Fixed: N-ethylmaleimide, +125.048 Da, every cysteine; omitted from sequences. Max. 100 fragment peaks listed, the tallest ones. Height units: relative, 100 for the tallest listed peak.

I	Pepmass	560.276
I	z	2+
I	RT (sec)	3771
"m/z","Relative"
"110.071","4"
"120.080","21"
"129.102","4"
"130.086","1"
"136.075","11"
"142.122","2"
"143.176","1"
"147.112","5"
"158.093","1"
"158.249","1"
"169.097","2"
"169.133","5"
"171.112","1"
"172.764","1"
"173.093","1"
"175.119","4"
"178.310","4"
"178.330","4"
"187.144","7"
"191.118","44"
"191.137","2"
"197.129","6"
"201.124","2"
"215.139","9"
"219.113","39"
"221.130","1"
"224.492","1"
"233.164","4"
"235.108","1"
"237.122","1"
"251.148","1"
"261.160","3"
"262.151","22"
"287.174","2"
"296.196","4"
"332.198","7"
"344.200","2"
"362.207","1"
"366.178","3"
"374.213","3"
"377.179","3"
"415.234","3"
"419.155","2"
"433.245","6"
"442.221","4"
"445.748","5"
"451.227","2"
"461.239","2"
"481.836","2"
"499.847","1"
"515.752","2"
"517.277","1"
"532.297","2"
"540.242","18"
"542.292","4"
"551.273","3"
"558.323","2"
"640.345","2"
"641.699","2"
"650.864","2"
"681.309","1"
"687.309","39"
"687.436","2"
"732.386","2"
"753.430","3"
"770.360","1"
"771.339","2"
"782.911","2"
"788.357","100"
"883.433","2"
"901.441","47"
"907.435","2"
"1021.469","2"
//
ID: AFITFYDSR, secure, 99%
Bonds covered: 7 of 8
Observed mass: 1118.537 Da
Peptide ends: one end was not made by the enzyme
Residues whose order the peaks leave open: A1-F2
Identified fragments: 175.12 y1, 262.15 y2, 377.18 y3, 540.24 y4, 687.31 y5, 788.36 y6, 901.44 y7, 451.23 y7^2, 219.11 b2, 332.20 b3, 433.25 b4, 158.09 y1-17, 883.43 y7-18, 442.22 y7-18^2, 515.75 y8-18^2, 415.23 b4-18, 191.12 a2, 551.27 precursor-18^2, 187.14 IT-28 internal, 197.13 IT-18 internal, 215.14 IT internal, 233.16 FI-28 internal, 261.16 FI internal, 362.21 FIT internal, 120.08 immonium F, 136.08 immonium Y

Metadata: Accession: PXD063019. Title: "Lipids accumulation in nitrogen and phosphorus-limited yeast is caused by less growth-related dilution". Organisms in this study: Yarrowia lipolytica and Rhodotorula toruloides. Experimental condition: strain: IFO0880; material: cells; method: label-free data-dependent acquisition, Orbitrap Fusion Lumos. Proteolysis was carried out with trypsin. Fragmentation mode: HCD.